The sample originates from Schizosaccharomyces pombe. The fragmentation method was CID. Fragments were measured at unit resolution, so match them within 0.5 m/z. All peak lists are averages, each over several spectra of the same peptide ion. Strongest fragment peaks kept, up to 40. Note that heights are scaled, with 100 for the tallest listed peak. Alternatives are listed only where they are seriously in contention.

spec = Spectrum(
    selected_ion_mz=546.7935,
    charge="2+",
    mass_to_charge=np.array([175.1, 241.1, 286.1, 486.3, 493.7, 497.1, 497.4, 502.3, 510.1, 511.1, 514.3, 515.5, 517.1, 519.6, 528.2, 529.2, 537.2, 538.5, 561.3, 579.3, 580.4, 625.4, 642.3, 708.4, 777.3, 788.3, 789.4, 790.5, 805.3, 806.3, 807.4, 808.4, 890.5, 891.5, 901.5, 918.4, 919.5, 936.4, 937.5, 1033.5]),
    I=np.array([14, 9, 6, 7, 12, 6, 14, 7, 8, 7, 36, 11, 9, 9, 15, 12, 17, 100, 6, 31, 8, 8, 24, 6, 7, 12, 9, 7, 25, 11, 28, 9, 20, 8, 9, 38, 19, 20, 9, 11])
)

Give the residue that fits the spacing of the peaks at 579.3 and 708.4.
The residue matching the gap of 129.1 is glutamate (E), residue mass 129.0.

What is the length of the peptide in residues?
8 amino acid residues.

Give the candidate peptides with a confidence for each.
1) REVEQYLR: confident

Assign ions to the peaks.
175.1 = y1+, 579.3 = y4+, 708.4 = y5+, 807.4 = y6+, 936.4 = y7+, 286.1 = b2+, 514.3 = b4+, 642.3 = b5+, 805.3 = b6+, 918.4 = b7+, 561.3 = y4-H2O+, 497.1 = b4-NH3+, 788.3 = b6-NH3+, 901.5 = b7-NH3+, 486.3 = a4+, 777.3 = a6+, 580.4 = y4+ isotope, 806.3 = b6+ isotope, 808.4 = y6+ isotope, 919.5 = b7+ isotope, 937.5 = y7+ isotope